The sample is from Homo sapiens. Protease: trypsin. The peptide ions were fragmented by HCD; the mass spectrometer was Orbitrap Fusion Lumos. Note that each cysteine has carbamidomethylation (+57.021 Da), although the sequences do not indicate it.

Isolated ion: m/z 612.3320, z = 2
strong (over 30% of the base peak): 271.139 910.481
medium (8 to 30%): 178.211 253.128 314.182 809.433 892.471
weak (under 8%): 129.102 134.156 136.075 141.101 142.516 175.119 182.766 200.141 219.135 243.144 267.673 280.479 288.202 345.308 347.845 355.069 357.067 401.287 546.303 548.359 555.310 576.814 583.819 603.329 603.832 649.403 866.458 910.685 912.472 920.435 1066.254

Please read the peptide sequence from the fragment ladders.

Neutral mass 1222.649 Da (precursor m/z 612.3320, 2+).

y ions: C-terminus first, starting mass water plus a proton (19.018):
y1 175.119: +156.101 = R
y2 288.202: +113.083 = L/I
y3 401.287: +113.085 = L/I
y4 548.359: +147.072 = F
y5 649.403: +101.044 = T
y6 809.433: +160.030 = C(+57.02)
y7 910.481: +101.048 = T
Subtracting the last y ion from MH+: 313.18 = a stretch that the mass alone does not identify

Putting the steps together: [gap 313.18]TCTFLLR. This is not a full sequence. Leu and Ile weigh the same, so both are written L.

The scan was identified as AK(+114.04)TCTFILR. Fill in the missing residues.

AK(+114.04) accounts for the 313.18 gap (calc. 313.175).
Calculated mass 1222.649 Da; observed 1222.649 Da.

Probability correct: 99%
Peak assignments:
175.119  y1
288.202  y2
401.287  y3
548.359  y4
649.403  y5
809.433  y6
910.481  y7
576.814  y8^2+
314.182  b2
892.471  y7-H2O
603.329  p-H2O^2+
603.832  p-H2O^2+ isotope